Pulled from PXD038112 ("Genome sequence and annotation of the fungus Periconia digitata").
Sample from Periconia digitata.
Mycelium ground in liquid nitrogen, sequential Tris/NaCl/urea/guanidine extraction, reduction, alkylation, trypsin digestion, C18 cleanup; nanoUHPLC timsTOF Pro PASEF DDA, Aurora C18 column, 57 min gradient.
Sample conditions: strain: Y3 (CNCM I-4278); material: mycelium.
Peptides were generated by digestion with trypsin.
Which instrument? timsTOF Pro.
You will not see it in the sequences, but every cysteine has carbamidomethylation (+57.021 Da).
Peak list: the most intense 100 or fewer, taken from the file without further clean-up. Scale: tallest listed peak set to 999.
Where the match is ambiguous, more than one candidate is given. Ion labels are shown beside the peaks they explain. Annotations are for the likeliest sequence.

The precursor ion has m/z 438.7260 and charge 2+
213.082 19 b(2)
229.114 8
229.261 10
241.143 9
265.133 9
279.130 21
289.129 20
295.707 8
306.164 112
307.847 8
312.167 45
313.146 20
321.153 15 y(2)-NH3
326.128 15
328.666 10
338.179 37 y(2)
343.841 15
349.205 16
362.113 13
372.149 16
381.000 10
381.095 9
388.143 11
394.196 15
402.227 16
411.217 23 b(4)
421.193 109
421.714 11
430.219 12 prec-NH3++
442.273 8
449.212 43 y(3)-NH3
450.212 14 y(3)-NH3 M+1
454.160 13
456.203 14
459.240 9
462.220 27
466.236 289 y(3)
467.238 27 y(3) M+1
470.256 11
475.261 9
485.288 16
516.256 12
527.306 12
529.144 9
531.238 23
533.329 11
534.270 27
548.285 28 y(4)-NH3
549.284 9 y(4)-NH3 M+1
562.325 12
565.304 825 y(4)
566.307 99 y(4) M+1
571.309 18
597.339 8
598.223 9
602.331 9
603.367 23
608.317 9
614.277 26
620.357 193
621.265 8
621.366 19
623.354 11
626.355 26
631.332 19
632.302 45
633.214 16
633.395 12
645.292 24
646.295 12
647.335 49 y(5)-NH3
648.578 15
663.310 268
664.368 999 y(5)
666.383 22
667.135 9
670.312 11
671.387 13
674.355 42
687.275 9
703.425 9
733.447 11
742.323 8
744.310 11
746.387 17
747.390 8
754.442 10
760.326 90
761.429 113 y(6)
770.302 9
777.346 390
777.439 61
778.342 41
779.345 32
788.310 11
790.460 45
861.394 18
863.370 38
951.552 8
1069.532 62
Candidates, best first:
1. DPVVQYR: 99%
Calculated mass: 875.4501 Da | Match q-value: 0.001 | Taxon: Periconia digitata | Precursor neutral mass: 875.437 Da | Specificity: one end was not made by the enzyme